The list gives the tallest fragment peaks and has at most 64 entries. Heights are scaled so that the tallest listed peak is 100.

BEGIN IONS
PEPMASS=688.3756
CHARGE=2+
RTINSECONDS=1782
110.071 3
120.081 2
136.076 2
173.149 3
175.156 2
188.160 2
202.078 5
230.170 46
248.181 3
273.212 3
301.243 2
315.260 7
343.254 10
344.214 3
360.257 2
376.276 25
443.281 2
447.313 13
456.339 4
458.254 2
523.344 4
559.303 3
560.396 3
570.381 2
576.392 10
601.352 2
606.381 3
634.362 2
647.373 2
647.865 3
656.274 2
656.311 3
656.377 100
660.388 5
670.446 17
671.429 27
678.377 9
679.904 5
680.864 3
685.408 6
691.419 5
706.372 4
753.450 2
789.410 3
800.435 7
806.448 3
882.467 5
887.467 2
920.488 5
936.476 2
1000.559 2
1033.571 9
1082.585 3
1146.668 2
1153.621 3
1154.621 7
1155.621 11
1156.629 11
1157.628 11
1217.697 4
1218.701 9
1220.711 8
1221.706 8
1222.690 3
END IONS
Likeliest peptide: [+229.1629]-GGNTFM[+15.9949]FK[+229.1629] (0.90)
Mods: a TMT 6/10/11-plex tag on the N-terminus, oxidation on M6 and a TMT 6/10/11-plex tag on K8
Formula: C57[13C]8H100N12[15N]2O16S
Bonds covered: 6 of 7
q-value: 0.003
Protein: Uncharacterized protein (EU348_16825, A0A411DQW5)
Precursor neutral mass: 1374.737 Da
Order taken from the database: G1-G2
Annotation:
  376.28 y1
  523.34 y2
  344.21 b2
  458.25 b3
  559.30 b4
  706.37 b5
  606.38 y3-64
  753.45 y4-64
  789.41 b6-64
  936.48 b7-64
  678.38 a5
  656.38 precursor-64^2
  120.08 imm. F
  230.17 intact tag

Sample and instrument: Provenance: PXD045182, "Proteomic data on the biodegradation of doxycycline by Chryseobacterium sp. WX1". Source organism: Chryseobacterium sp. P567. A doxycycline-degrading bacterium, Chryseobacterium sp. WX1, was studied to understand the molecular basis of doxycycline degradation. Cells were grown in triplicate in degradation medium with or without doxycycline (50 mg/L) for 24 h, and proteomes were compared by TMT-labelled quantitative proteomics, with the pooled TMT sample fractionated into 14 runs. Recorded for this sample: strain: WX1; material: cells; time: 24 h; medium: doxycycline degradation medium. For digestion, trypsin was used. MS instrument: Orbitrap Exploris 480 | fragmentation: HCD.